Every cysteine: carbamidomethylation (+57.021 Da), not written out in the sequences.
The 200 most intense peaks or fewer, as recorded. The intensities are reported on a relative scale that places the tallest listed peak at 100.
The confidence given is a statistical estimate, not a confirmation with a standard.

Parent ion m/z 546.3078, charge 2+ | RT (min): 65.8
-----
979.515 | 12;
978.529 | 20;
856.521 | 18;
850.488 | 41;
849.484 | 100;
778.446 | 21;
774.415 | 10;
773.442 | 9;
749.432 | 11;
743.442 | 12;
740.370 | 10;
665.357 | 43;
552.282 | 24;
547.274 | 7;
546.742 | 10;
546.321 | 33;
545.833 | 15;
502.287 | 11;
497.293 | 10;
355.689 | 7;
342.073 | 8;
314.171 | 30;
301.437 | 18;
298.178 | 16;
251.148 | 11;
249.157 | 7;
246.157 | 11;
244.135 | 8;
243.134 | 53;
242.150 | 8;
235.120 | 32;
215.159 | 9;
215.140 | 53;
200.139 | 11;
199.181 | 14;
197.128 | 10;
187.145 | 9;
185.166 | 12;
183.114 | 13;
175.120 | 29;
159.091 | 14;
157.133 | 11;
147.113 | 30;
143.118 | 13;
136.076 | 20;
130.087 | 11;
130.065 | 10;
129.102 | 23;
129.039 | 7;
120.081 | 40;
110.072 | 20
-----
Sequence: IEALLEFTR - near certain
PTMs: none
Error: -1.1 ppm
Intensity explained: 47%
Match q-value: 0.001
Organism: Danio rerio
Order not fixed by the main ion series: E6-T8
Identified fragments:
  175.120 y1+
  552.282 y4+
  665.357 y5+
  778.446 y6+
  849.484 y7+
  978.529 y8+
  243.134 b2+
  314.171 b3+
  215.140 a2+
  120.081 Imm-F
  244.135 b2+ M+1
  850.488 y7+ M+1

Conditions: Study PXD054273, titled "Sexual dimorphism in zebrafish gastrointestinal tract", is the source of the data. Taxonomy: Danio rerio. Recorded for this sample: material: gastrointestinal tract. Enzyme used for proteolysis: trypsin. The fragmentation method was HCD, and the measurements were made on Q Exactive HF.